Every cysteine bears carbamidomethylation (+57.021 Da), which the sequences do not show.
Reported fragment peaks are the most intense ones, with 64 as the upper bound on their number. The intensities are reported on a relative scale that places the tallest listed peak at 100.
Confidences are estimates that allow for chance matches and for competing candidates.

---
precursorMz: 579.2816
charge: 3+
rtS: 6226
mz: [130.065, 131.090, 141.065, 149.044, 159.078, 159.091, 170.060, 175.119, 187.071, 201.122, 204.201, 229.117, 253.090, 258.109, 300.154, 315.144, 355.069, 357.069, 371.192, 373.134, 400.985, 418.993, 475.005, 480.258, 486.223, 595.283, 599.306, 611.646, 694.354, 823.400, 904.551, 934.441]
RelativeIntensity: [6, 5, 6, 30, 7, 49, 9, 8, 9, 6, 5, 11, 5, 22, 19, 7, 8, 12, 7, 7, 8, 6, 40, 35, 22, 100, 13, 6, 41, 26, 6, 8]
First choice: ADIDALWQEVN(deam)GTFR [confident]
Elemental formula: C77H114N20O26
Mass error: +1.0 ppm
Share of listed intensity explained: 70%
Backbone bonds with an ion: 9 of 14
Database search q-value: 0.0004
Source protein: Amidohydrolase AmhX (amhX, P54983)
Order not shown by the fragments: A1-D2, D4-A5, W7-Q8, G12-F14
Labelled peaks: 159.078: a_2, 159.091: immonium W, 175.119: y_1, 187.071: b_2, 201.122: int(DI-CO), 229.117: int(DI), 258.109: int(QE), 300.154: b_3, 315.144: int(WQ), 480.258: y_4, 486.223: b_5, 595.283: y_5, 599.306: b_6, 694.354: y_6, 823.400: y_7, 934.441: y_8-NH3

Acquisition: The study's record names Escherichia coli and Bacillus subtilis subsp. subtilis 6051-HGW. Sample details: strain: ATCC 6051; material: cells; medium: Bacillus minimal medium with glucose; treatment: glucose-2-13C labeling; dose: 0% 13C2 glucose (natural abundance). Protein cleavage by trypsin. Acquired on Q Exactive Plus with HCD.